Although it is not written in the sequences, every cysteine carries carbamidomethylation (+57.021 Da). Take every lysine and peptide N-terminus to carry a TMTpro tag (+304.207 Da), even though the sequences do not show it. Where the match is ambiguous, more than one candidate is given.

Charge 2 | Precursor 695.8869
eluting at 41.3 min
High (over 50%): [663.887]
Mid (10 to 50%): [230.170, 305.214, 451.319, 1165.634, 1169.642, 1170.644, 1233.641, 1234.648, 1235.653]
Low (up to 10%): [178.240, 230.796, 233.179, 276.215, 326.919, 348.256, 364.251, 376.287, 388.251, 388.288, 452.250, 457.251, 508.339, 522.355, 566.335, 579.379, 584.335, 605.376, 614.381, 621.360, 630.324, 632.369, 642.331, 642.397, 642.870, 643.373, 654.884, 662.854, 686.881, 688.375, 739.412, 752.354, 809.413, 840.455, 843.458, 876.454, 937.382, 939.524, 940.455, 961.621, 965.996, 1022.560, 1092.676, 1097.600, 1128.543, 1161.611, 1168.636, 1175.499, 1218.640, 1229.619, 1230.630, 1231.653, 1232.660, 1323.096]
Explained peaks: y1 +K (451.319), y2 +A (522.355), y3 +G (579.379), y5 +CT (840.455), y6 +V (939.524), b1 +M(ox) (452.250), b6 (940.455), b6-CH4SO (876.454), precursor-CH4SO²⁺ (663.887), precursor-H2O²⁺ (686.881), cleaved tag (305.214)
Interpretation: M(ox)VCTGAK, 0.90
Modifications: oxidation on M1 | Elemental formula: C46[13C]14H105N11[15N]4O17S2 | Mass error: -0.9 ppm | Share of listed intensity explained: 34% | Bond coverage: 5 of 6 | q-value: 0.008 | Observed mass: 1389.759 Da

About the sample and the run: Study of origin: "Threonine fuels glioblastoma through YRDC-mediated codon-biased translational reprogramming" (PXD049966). Source organism: Homo sapiens. Sample details: strain: GSC456; material: glioblastoma stem cells; health: glioblastoma; fraction: 04. Enzyme: trypsin. Acquisition details: instrument Orbitrap Fusion Lumos, fragmentation HCD.